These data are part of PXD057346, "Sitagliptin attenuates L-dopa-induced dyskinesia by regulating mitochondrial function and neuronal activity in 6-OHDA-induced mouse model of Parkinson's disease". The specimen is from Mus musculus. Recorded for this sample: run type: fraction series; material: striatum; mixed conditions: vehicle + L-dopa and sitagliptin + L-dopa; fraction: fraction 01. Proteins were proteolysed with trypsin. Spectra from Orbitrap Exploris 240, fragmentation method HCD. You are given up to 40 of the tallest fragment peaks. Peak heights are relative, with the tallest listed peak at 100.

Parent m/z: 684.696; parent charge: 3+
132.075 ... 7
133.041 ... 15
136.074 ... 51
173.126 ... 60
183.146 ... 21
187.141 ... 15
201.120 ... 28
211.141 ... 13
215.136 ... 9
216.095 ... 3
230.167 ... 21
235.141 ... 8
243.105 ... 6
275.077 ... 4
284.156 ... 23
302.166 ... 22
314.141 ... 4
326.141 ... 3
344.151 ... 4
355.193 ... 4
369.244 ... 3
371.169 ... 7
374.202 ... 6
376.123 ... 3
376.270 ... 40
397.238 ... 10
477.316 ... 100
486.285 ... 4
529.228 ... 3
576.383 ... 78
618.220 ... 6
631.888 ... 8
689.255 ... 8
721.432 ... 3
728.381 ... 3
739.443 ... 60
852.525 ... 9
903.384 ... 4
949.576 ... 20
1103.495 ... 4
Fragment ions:
376.270 → y1
477.316 → y2
576.383 → y3
739.443 → y4
852.525 → y5
949.576 → y6
201.120 → b2
302.166 → b3
486.285 → b5
728.381 → b7
1103.495 → b10
721.432 → y4-H2O
284.156 → b3-H2O
397.238 → b4-H2O
173.126 → a2
183.146 → internal-PL-CO
187.141 → internal-IT-CO
211.141 → internal-PL
215.136 → internal-IT
216.095 → internal-TN
243.105 → internal-NQ
275.077 → internal-NC[Carbamidomethyl]
314.141 → internal-ANQ
326.141 → internal-NQT-H2O
344.151 → internal-NQT
371.169 → internal-C[Carbamidomethyl]PL
374.202 → internal-PLY
376.123 → internal-TNC[Carbamidomethyl]
133.041 → imm C(cam)
136.074 → imm Y
230.167 → tag ion
Ranked matches: {"SITIANQTNC[Carbamidomethyl]PLYVTK[TMT6plex]": "99%"}
PTMs: carbamidomethylation on C10 and a TMT 6/10/11-plex tag on K16 | Calculated monoisotopic mass: 2051.0924 Da | Share of listed intensity explained: 93% | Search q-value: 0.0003 | Stretches of unproven order: S1-I2, I4-A5, N6-Q7, T8-C10